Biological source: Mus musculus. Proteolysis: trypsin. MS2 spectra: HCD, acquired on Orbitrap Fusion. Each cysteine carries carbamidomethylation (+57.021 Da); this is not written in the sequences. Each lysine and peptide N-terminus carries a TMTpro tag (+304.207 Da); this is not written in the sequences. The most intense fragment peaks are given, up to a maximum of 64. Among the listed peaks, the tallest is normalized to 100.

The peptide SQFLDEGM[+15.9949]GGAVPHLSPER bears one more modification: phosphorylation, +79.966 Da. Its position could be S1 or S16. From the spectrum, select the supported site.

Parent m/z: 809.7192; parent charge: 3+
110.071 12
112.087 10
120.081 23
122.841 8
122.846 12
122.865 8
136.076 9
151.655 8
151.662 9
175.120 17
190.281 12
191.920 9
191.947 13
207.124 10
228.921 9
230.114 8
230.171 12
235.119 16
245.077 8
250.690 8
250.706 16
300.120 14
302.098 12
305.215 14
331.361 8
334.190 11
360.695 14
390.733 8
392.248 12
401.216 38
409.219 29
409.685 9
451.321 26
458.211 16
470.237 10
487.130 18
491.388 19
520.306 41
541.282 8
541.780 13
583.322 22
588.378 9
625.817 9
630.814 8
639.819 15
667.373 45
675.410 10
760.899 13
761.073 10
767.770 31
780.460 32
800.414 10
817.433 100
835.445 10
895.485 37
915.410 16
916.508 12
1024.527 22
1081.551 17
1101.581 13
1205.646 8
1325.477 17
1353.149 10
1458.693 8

Placement on S16 fits b2 at 520.306, b3 at 667.373 and b5 at 895.485; placement on S1 does not. The site of modification is S16; the peptide is SQFLDEGM[+15.9949]GGAVPHLS[+79.9663]PER.

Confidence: 99%
Peak annotations:
817.433 y7-H3PO4
667.373 b3
520.306 b2
401.216 y3
895.485 b5
780.460 b4
409.219 y7-H3PO4++
120.081 imm(F)
583.322 y5-H3PO4
1024.527 b6
1081.551 b7
175.120 y1
458.211 y7++
235.119 int(PH)
915.410 y7
305.215 whole tag
360.695 y6-H3PO4++
1101.581 y11-H3PO4
110.071 imm(H)
302.098 int(DEG)
392.248 b1
916.508 y8-H3PO4
334.190 int(VPH)
470.237 y4-H3PO4
112.087 imm(R-NH3)
207.124 int(PH-CO)
409.685 y6++
245.077 int(DE)